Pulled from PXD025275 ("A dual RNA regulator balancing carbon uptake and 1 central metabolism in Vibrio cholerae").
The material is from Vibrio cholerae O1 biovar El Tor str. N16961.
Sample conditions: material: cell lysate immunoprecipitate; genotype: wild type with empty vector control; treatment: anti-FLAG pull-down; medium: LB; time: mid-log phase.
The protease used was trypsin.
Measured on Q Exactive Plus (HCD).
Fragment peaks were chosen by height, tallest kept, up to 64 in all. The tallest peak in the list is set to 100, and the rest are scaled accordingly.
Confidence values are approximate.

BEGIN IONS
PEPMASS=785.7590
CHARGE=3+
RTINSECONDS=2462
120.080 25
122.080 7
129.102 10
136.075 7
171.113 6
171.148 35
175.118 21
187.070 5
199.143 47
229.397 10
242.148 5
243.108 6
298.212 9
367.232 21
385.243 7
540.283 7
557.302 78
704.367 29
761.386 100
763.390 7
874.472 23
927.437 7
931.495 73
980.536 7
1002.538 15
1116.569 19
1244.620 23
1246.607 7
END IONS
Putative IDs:
* VVVSIGENSLLGANAGLGFPLGDR | 99%
Calculated mass: 2354.2594 Da
Precursor mass error: -1.8 ppm
Explained intensity: 91%
Bonds covered: 12 of 23
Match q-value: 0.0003
Ion assignments:
F immonium 120.08
internal IG 171.11
a2 171.15
y1 175.12
internal GE 187.07
b2 199.14
internal LGA 242.15
internal GAN 243.11
b3 298.21
b4-H2O 367.23
b4 385.24
y5-NH3 540.28
y5 557.30
y6 704.37
y7 761.39
y8 874.47
y9 931.50
b10-H2O 980.54
y10 1002.54
y11 1116.57
y13 1244.62